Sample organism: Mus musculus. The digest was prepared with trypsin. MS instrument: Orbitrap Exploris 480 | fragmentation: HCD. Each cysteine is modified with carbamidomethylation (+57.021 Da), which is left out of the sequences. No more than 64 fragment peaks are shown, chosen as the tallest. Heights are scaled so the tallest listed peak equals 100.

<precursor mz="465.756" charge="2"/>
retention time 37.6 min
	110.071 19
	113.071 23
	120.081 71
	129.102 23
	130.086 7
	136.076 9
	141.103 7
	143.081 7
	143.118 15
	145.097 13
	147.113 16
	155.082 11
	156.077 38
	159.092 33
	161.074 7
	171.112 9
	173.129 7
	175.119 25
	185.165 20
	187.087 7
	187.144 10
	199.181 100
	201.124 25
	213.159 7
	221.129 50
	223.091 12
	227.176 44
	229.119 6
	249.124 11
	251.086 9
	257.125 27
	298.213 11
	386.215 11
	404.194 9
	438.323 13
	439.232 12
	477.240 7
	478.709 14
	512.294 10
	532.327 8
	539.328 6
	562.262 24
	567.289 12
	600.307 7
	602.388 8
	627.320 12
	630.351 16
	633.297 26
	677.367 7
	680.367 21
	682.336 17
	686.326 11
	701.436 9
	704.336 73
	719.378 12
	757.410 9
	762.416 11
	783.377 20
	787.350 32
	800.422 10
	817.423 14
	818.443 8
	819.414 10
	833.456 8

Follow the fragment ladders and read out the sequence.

Converting the precursor at m/z 465.756 (2+) to neutral mass gives 929.497 Da.

The y-ion series, read from the C-terminus, with a start of 19.018 (water plus a proton):
y1 156.077: +137.059 = H
y2 257.125: +101.048 = T
y3 404.194: +147.069 = F
y5 562.262: +158.068 = a gap (could be A + S, or G + T, in either order)
y6 633.297: +71.035 = A
y7 704.336: +71.039 = A
y8 817.423: +113.087 = L/I
Last y -> MH+ (whole peptide): 113.08 = L/I

The b series is read from the N-terminus and starts from a proton (1.007):
b2 227.176: +226.169 = possibly L/I + L/I
b3 298.213: +71.037 = A

These singly charged ions give only part of the sequence: LLAA[158.068]FTH. I and L are not distinguished.

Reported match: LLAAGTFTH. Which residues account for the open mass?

GT weighs 158.069, for the gap of 158.068.
Calculated mass 929.497 Da; observed 929.497 Da.

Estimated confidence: 99%
Annotation: imm(H) (110.07), imm(F) (120.08), internal-AA (143.08), y1 (156.08), a2 (199.18), internal-TF-CO (221.13), b2 (227.18), internal-TF (249.12), y2 (257.13), b3 (298.21), y3 (404.19), y5 (562.26), y6 (633.30), y7-H2O (686.33), y7 (704.34), y8 (817.42)